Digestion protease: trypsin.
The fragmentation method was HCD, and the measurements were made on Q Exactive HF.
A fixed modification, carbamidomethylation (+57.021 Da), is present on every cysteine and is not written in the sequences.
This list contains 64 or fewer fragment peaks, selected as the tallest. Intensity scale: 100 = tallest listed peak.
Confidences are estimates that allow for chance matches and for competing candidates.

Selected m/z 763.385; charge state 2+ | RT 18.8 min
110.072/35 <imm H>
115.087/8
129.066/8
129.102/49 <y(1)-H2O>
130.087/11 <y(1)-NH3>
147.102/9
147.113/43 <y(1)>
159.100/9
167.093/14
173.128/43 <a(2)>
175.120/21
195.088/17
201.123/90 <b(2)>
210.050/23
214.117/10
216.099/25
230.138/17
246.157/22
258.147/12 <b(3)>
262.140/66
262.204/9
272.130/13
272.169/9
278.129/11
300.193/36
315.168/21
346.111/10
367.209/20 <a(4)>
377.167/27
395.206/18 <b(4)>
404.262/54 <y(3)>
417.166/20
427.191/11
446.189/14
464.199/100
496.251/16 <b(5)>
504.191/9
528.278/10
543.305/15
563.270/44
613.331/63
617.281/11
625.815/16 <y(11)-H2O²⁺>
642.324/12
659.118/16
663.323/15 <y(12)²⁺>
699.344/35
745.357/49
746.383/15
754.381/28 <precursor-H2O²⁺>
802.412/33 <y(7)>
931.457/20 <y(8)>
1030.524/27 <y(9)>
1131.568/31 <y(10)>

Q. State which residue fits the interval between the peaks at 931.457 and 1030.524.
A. Difference 99.067, in line with valine (V) (residue mass 99.068).

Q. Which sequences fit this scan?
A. TVGHTVEGPEDTRK
Assignment confidence: 0.99
Alternative assignments: none close

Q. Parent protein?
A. Probable phosphomannomutase (F52B11.2, Q9XUE6, Caenorhabditis elegans), residues 231 to 244.

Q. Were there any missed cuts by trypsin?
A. Total missed: 1 (after R13).

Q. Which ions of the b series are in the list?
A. b2, b3, b4 and b5.